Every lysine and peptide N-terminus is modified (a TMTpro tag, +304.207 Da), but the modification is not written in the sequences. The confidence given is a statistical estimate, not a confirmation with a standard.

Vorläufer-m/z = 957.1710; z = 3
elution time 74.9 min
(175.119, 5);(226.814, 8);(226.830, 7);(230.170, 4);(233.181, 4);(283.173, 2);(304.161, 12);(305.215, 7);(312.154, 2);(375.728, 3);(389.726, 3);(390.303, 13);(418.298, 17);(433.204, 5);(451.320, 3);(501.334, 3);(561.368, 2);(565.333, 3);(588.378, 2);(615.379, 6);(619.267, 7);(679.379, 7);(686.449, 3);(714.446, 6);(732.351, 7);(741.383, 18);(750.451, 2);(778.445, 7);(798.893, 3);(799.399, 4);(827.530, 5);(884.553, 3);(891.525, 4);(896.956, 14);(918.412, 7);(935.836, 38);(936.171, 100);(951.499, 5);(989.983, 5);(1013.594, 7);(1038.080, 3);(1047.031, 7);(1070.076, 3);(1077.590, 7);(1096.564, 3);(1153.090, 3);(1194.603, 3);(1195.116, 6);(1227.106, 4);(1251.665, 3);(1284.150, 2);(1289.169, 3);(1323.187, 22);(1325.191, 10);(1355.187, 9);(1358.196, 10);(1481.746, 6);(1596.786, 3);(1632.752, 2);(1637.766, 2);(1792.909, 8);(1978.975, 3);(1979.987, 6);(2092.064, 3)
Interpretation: IM[+15.9949]NVLGEPVDMKGEIGEEER - high, 99%
Mods: oxidation on M2
Elemental formula: C110[13C]14H207N27[15N]4O41S2
Calculated monoisotopic mass: 2868.4858 Da
Mass error: +1.9 ppm
Bonds covered: 14 of 19
Peaks accounted for: [(175.119, "y1"), (304.161, "y2"), (433.204, "y3"), (619.267, "y5"), (732.351, "y6"), (918.412, "y8"), (1481.746, "y10"), (741.383, "y10++"), (1596.786, "y11"), (798.893, "y11++"), (1792.909, "y13"), (896.956, "y13++"), (1978.975, "y15"), (989.983, "y15++"), (2092.064, "y16"), (1153.090, "y18++"), (418.298, "b1"), (565.333, "b2"), (679.379, "b3"), (778.445, "b4"), (891.525, "b5"), (1077.590, "b7"), (501.334, "b2-CH4SO"), (615.379, "b3-CH4SO"), (714.446, "b4-CH4SO"), (827.530, "b5-CH4SO"), (884.553, "b6-CH4SO"), (1013.594, "b7-CH4SO"), (390.303, "a1"), (750.451, "a4"), (935.836, "parent-CH4SO+++"), (951.499, "parent-NH3+++"), (312.154, "internal PVD"), (305.215, "tag ion"), (799.399, "y11++ M+1"), (936.171, "parent-CH4SO+++ M+1"), (1979.987, "y15 M+1")]

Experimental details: The protein sample was treated with trypsin for digestion. The instrument in this experiment was Orbitrap Fusion Lumos.